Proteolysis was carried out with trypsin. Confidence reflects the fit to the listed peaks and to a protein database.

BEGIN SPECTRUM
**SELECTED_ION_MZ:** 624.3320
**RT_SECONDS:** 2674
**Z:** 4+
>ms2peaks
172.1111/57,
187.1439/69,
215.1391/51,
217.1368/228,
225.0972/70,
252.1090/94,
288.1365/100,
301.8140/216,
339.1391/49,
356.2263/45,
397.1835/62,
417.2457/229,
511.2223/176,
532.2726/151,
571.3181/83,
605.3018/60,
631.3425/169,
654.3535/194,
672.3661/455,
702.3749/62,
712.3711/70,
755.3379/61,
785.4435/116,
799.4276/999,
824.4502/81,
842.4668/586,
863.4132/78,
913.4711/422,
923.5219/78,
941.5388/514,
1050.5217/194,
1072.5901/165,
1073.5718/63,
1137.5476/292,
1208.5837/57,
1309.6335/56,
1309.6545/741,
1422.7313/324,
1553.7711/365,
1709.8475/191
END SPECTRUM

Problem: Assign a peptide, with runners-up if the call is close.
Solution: KLNSQTIGVMITASHNPAVDNGVK
P(correct): 0.99
Next best: none

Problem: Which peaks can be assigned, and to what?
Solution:
ion	m/z
internal TI-CO	187.1439
internal TI	215.1391
internal SH	225.0972
internal HN	252.1090
internal GVM	288.1365
internal SHN	339.1391
b3	356.2263
internal TASH	397.1835
y4	417.2457
y5	532.2726
b5	571.3181
y6	631.3425
b6-H2O	654.3535
b6	672.3661
y7	702.3749
b7	785.4435
y8	799.4276
b8-H2O	824.4502
b8	842.4668
y9	913.4711
b9-H2O	923.5219
b9	941.5388
y10	1050.5217
b10	1072.5901
y11	1137.5476
y12	1208.5837
y13	1309.6545
y14	1422.7313
y15	1553.7711
y17	1709.8475